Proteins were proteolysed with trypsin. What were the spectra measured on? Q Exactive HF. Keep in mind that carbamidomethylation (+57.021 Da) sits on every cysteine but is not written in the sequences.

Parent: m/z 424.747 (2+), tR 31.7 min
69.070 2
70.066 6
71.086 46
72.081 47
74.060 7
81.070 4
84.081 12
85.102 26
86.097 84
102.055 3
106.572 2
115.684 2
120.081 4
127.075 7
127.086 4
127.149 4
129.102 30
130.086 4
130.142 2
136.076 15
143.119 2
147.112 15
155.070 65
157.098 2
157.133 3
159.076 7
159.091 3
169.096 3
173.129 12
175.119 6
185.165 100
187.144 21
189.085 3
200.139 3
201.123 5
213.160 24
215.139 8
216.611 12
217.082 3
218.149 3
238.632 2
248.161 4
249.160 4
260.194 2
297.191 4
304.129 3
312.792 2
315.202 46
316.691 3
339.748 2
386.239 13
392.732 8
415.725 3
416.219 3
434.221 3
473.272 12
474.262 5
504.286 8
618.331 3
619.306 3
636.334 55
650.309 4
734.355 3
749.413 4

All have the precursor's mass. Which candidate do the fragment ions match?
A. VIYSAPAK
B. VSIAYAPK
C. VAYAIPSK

A, which is VIYSAPAK. The matched b and y ions number 8 for A, 3 for B and 2 for C.

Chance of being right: 99%
Marked peaks: 70.066: P immonium, 72.081: V immonium, 84.081: K-NH3 immonium, 86.097: L/I immonium, 129.102: y1-H2O, 130.086: y1-NH3, 136.076: Y immonium, 147.112: y1, 159.076: internal SA, 169.096: internal AP, 185.165: a2, 200.139: y2-H2O, 201.123: y2-NH3, 213.160: b2, 218.149: y2, 297.191: y3-H2O, 315.202: y3, 386.239: y4, 473.272: y5, 619.306: y6-NH3, 636.334: y6, 749.413: y7